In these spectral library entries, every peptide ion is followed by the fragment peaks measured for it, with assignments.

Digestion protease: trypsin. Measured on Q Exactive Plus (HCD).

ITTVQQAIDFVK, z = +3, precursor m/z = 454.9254
peak(97.673, 5); peak(101.071, 30) <immonium Q>; peak(102.055, 12); peak(112.112, 6); peak(115.086, 7);
peak(116.070, 6); peak(118.086, 11); peak(120.080, 100) <immonium F>; peak(128.070, 6); peak(129.065, 10);
peak(129.102, 40) <y1-H2O>; peak(130.086, 21) <y1-NH3>; peak(133.043, 9); peak(136.075, 23); peak(143.117, 15);
peak(146.095, 4); peak(147.112, 40) <y1>; peak(155.081, 8); peak(157.133, 11); peak(166.086, 4);
peak(169.133, 4); peak(171.112, 9); peak(173.128, 18); peak(175.118, 21); peak(179.048, 10);
peak(181.096, 6); peak(183.113, 9); peak(183.148, 24); peak(185.092, 5); peak(185.127, 5);
peak(185.164, 6); peak(187.070, 8); peak(187.107, 5); peak(187.144, 13) <a2>; peak(189.123, 5);
peak(194.133, 9); peak(197.070, 7); peak(197.128, 12) <y3^2+>; peak(199.107, 30); peak(199.180, 6);
peak(201.122, 18); peak(202.107, 5); peak(209.128, 4); peak(211.143, 25); peak(211.180, 5);
peak(213.159, 4); peak(215.138, 10) <b2>; peak(219.113, 4); peak(219.148, 5); peak(227.101, 20);
peak(227.175, 4); peak(228.134, 7); peak(229.117, 11); peak(229.153, 4) <y2-NH3>; peak(233.164, 30);
peak(235.106, 8); peak(239.174, 5); peak(240.097, 7); peak(246.180, 14) <y2>; peak(249.159, 7);
peak(261.159, 10); peak(263.102, 10); peak(272.158, 11); peak(277.154, 11); peak(280.165, 9);
peak(290.145, 7); peak(294.180, 22); peak(298.175, 19) <b3-H2O>; peak(300.154, 9) <int(AID)>; peak(316.186, 5) <b3>;
peak(324.178, 20); peak(324.227, 6); peak(376.186, 10) <int(IDF)>; peak(390.163, 12); peak(390.734, 6);
peak(393.249, 13) <y3>; peak(397.244, 11) <b4-H2O>; peak(407.263, 9); peak(415.174, 4); peak(415.253, 5) <b4>;
peak(437.213, 20); peak(496.284, 4); peak(503.247, 4); peak(508.275, 27) <y4>; peak(520.348, 8);
peak(543.309, 4) <b5>; peak(550.295, 12); peak(569.332, 4); peak(582.302, 5); peak(609.371, 8);
peak(621.361, 24) <y5>; peak(647.349, 34); peak(683.411, 12); peak(692.395, 15) <y6>; peak(722.449, 4);
peak(779.475, 7); peak(797.406, 4); peak(803.426, 7) <y7-NH3>; peak(812.398, 9); peak(931.477, 4) <y8-NH3>
How sure: near certain, 99%

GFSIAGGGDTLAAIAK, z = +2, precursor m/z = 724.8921
peak(102.055, 8); peak(112.112, 15); peak(115.086, 7); peak(116.070, 9); peak(120.080, 62) <immonium F>;
peak(129.065, 6) <int(AG)>; peak(129.101, 32) <y1-H2O>; peak(130.085, 11) <y1-NH3>; peak(136.075, 22); peak(143.117, 9);
peak(147.112, 21) <y1>; peak(155.080, 19); peak(155.116, 10); peak(157.133, 14) <int(IA-CO)>; peak(171.112, 7);
peak(173.127, 49); peak(175.118, 19); peak(177.101, 36) <a2>; peak(183.111, 8); peak(183.148, 8);
peak(185.127, 14) <int(IA)>; peak(185.164, 8); peak(187.106, 7); peak(197.127, 12) <int(TL-H2O)>; peak(199.179, 7);
peak(200.138, 6) <y2-H2O>; peak(201.122, 31) <y2-NH3>; peak(205.096, 43) <b2>; peak(211.142, 7); peak(213.158, 6);
peak(215.137, 11) <int(TL)>; peak(218.148, 24) <y2>; peak(219.148, 14); peak(225.194, 28); peak(226.154, 6);
peak(227.101, 7); peak(229.116, 9); peak(235.106, 9) <int(FS)>; peak(247.106, 7); peak(247.143, 5);
peak(253.189, 11); peak(254.148, 14) <int(SIA-H2O)>; peak(272.157, 7) <int(SIA)>; peak(274.117, 68) <b3-H2O>; peak(288.201, 17);
peak(292.127, 71) <b3>; peak(311.169, 16); peak(318.144, 6); peak(329.180, 5) <int(SIAG)>; peak(331.232, 16) <y3>;
peak(341.179, 6); peak(342.176, 7); peak(344.195, 6); peak(345.153, 22); peak(358.129, 6);
peak(359.205, 24); peak(363.163, 8); peak(368.190, 8); peak(377.217, 9); peak(387.199, 23) <b4-H2O>;
peak(402.269, 26) <y4>; peak(413.214, 9); peak(430.242, 11) <y9^2+>; peak(431.228, 7); peak(448.253, 9);
peak(458.236, 8) <b5-H2O>; peak(473.305, 20) <y5>; peak(554.251, 11); peak(572.262, 11); peak(575.327, 6);
peak(586.277, 6); peak(586.381, 7); peak(625.288, 22); peak(643.300, 25); peak(677.362, 6);
peak(687.439, 16) <y7>; peak(694.346, 9); peak(695.348, 11); peak(696.323, 17); peak(714.335, 20);
peak(738.376, 9); peak(756.384, 12); peak(802.469, 6) <y8>; peak(807.428, 6); peak(808.433, 10);
peak(809.414, 11); peak(827.419, 14); peak(837.384, 6); peak(859.487, 13) <y9>; peak(904.482, 7);
peak(906.496, 10); peak(907.502, 15); peak(916.504, 27) <y10>; peak(973.525, 100) <y11>; peak(1006.576, 5);
peak(1044.561, 94) <y12>; peak(1067.483, 7); peak(1107.618, 7); peak(1194.643, 9); peak(1196.525, 11)
How sure: near certain, 99%

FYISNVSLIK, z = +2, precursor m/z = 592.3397
peak(84.044, 10); peak(84.081, 16) <immonium K-NH3>; peak(86.096, 100) <immonium L/I>; peak(87.055, 2) <immonium N>; peak(91.054, 2);
peak(97.672, 2); peak(101.071, 10); peak(102.055, 9); peak(110.071, 4); peak(112.112, 3);
peak(115.086, 3); peak(116.070, 2); peak(120.080, 66) <immonium F>; peak(127.086, 2); peak(129.065, 2);
peak(129.102, 26) <y1-H2O>; peak(130.086, 10) <y1-NH3>; peak(132.101, 2); peak(133.060, 3); peak(136.075, 65) <immonium Y>;
peak(141.102, 3); peak(143.117, 8); peak(146.059, 2); peak(147.112, 19) <y1>; peak(155.080, 3);
peak(157.133, 9); peak(159.076, 3); peak(166.085, 2); peak(169.096, 3) <int(VS-H2O)>; peak(169.133, 5);
peak(171.075, 2); peak(171.112, 6); peak(173.091, 2); peak(173.127, 7) <int(IS-CO)>; peak(174.054, 3);
peak(175.118, 13); peak(183.112, 3) <int(IS-H2O)>; peak(183.148, 4); peak(185.128, 7); peak(185.164, 8);
peak(186.121, 3) <int(NV-CO)>; peak(187.071, 2); peak(187.107, 5) <int(VS)>; peak(187.143, 5); peak(193.096, 2);
peak(197.127, 6); peak(199.106, 3); peak(199.179, 7) <int(LI-CO)>; peak(200.138, 2); peak(201.086, 3);
peak(201.122, 15) <int(IS)>; peak(211.143, 4); peak(213.086, 3); peak(213.158, 9); peak(214.118, 2) <int(NV)>;
peak(215.138, 10); peak(217.079, 3); peak(218.149, 2); peak(221.092, 2); peak(227.174, 5) <int(LI)>;
peak(228.133, 3); peak(229.117, 8); peak(232.140, 2); peak(233.164, 3); peak(235.106, 3);
peak(242.148, 2); peak(243.131, 4); peak(244.164, 3); peak(247.145, 2); peak(249.158, 5);
peak(260.195, 5) <y2>; peak(261.158, 3); peak(262.116, 2); peak(283.142, 46) <a2>; peak(288.202, 2);
peak(292.126, 2); peak(301.151, 3) <int(SNV)>; peak(311.137, 15) <b2>; peak(315.165, 2) <int(ISN)>; peak(317.216, 4);
peak(349.148, 2); peak(373.279, 2) <y3>; peak(430.302, 3); peak(460.311, 5) <y4>; peak(483.255, 5);
peak(501.265, 3); peak(543.382, 2); peak(559.277, 3); peak(559.373, 2) <y5>; peak(579.316, 2);
peak(596.344, 3); peak(614.347, 4); peak(619.301, 4); peak(673.431, 3); peak(760.454, 18) <y7>;
peak(834.515, 3); peak(873.535, 20) <y8>; peak(914.448, 3); peak(1019.586, 3); peak(1036.599, 3) <y9>
How sure: near certain, 99%

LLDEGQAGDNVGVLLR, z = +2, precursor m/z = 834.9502
peak(120.080, 41); peak(126.054, 7); peak(129.101, 43); peak(130.085, 14); peak(136.075, 36);
peak(141.101, 7); peak(143.117, 11); peak(147.112, 22); peak(155.080, 9); peak(157.132, 9);
peak(169.096, 8); peak(169.132, 10); peak(171.112, 8); peak(173.128, 12); peak(175.118, 53) <y1>;
peak(183.112, 10); peak(183.148, 17); peak(185.091, 9); peak(185.127, 10); peak(185.163, 10);
peak(186.086, 12); peak(187.070, 7); peak(187.106, 9); peak(187.142, 7); peak(197.126, 11);
peak(198.086, 7); peak(199.070, 12); peak(199.106, 7); peak(199.179, 87) <a2>; peak(201.122, 19);
peak(211.143, 9); peak(213.158, 9); peak(215.138, 16); peak(217.080, 20); peak(226.117, 8);
peak(227.174, 65) <b2>; peak(228.132, 7); peak(229.115, 9); peak(242.148, 12); peak(243.133, 7);
peak(244.091, 11) <int(AGD)>; peak(244.164, 7); peak(245.074, 17); peak(248.158, 7); peak(254.148, 7);
peak(257.122, 9) <int(GQA)>; peak(281.122, 10); peak(288.200, 18) <y2>; peak(299.133, 13); peak(302.096, 9) <int(DEG)>;
peak(319.123, 8); peak(342.200, 10) <b3>; peak(358.159, 12) <int(LDE)>; peak(393.183, 10); peak(401.283, 28) <y3>;
peak(430.155, 12) <int(DEGQ)>; peak(459.244, 25); peak(543.237, 9); peak(557.372, 33) <y5>; peak(651.301, 8);
peak(656.444, 15) <y6>; peak(670.386, 45); peak(677.334, 7); peak(683.314, 7); peak(750.371, 7);
peak(770.484, 60) <y7>; peak(785.363, 59); peak(787.376, 7); peak(790.407, 25); peak(794.393, 9);
peak(816.428, 8); peak(817.416, 8); peak(851.913, 7); peak(852.413, 18); peak(884.429, 10);
peak(885.519, 32) <y8>; peak(909.926, 15); peak(910.418, 19); peak(925.433, 11); peak(942.531, 100) <y9>;
peak(955.466, 8); peak(985.519, 9); peak(1012.494, 22); peak(1013.570, 94) <y10>; peak(1014.993, 19);
peak(1059.475, 7); peak(1077.476, 9); peak(1083.529, 8); peak(1088.511, 10); peak(1124.576, 8);
peak(1140.545, 27); peak(1141.556, 28); peak(1142.598, 16); peak(1177.572, 7); peak(1198.645, 49) <y12>;
peak(1211.581, 22); peak(1212.584, 22); peak(1325.668, 9); peak(1327.695, 9) <y13>; peak(1442.713, 26) <y14>
How sure: near certain, 99%